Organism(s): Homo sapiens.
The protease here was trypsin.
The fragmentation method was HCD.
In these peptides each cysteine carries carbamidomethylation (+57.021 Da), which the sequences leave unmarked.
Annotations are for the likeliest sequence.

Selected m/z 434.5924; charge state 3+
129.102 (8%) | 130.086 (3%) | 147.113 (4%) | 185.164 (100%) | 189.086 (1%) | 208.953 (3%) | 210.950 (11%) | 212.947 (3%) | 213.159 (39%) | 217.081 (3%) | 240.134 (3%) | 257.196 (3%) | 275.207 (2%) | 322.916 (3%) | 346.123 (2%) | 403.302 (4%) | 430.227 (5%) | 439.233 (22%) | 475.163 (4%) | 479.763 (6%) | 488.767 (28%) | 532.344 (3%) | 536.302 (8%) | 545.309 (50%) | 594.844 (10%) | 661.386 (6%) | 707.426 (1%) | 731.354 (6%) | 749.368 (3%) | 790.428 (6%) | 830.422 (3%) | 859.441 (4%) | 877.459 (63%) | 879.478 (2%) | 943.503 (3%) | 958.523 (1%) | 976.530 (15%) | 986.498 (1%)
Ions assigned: 147.113: y1 +K, 275.207: y2 +K, 403.302: y3 +K, 532.344: y4 +E, 661.386: y5 +E, 790.428: y6 +E, 877.459: y7 +S, 439.233: y7²⁺, 976.530: y8 +V, 488.767: y8²⁺, 545.309: y9²⁺ +I, 594.844: y10²⁺ +V, 213.159: b2 +LV, 129.102: y1-H2O, 130.086: y1-NH3, 257.196: y2-H2O, 430.227: y7-H2O²⁺, 958.523: y8-H2O, 479.763: y8-H2O²⁺, 536.302: y9-H2O²⁺, 185.164: a2, 189.086: SE-CO internal, 217.081: SE internal, 346.123: SEE internal, 475.163: SEEE internal
ID: LVIVSEEEKKK
Confidence: 0.99
Formula: C58H104N14O19 | Matched intensity: 90% | Bonds covered: 10 of 10 | From protein: Gypsy retrotransposon integrase-like protein 1 (GIN1, Q9NXP7) | Species: Homo sapiens | Observed mass: 1300.755 Da | Order not shown by the fragments: none